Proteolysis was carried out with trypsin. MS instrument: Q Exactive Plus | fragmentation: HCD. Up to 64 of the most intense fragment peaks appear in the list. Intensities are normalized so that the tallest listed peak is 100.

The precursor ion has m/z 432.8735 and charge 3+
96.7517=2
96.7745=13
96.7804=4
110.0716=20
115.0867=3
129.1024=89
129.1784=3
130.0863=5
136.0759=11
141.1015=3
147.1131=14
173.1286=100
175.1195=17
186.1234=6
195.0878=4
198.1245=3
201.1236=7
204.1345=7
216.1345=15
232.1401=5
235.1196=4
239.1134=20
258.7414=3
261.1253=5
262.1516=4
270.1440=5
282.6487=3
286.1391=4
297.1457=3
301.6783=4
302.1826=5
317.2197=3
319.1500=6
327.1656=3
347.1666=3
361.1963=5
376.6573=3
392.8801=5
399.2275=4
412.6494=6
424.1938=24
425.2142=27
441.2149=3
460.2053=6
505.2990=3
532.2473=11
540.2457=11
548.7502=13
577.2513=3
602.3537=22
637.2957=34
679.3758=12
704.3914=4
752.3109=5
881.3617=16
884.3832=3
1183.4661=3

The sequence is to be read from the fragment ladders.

With m/z 432.8735 and charge 3+, the precursor has a neutral mass of 1295.599 Da.

From a start of water plus a proton (19.018), the y ions read from the C-terminal end:
y1 175.1195: +156.1017 = R
y2 262.1516: +87.0321 = S
y3 425.2142: +163.0626 = Y
y4 540.2457: +115.0315 = D
y5 637.2957: +97.0500 = P
y6 752.3109: +115.0152 = D
y7 881.3617: +129.0508 = E
The gap from the last y ion to the whole peptide (MH+) is 415.24, which corresponds to a gap of unknown composition

Combined: <gap 415.24>EDPDYSR. These steps give only the mass of each gap.

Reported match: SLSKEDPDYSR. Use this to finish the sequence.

Gap 415.24 -> SLSK (415.243)
The peptide's calculated mass is 1295.599 Da.

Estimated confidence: confident, 99%
Peak labels: 136.0759 [immonium Y], 173.1286 [a2], 175.1195 [y1], 198.1245 [int. SK-18], 201.1236 [b2], 216.1345 [int. SK], 262.1516 [y2], 270.1440 [b3-18], 319.1500 [y5^2], 399.2275 [b4-17], 425.2142 [y3], 460.2053 [int. SKED], 540.2457 [y4], 548.7502 [y9^2], 637.2957 [y5], 752.3109 [y6], 881.3617 [y7]
Another precursor seems to contribute: THGQPATPSTIGK [z=3] - 147.1131 [y1], 204.1345 [y2], 239.1134 [b2], 317.2197 [y3], 424.1938 [b4], 505.2990 [y5], 602.3537 [y6]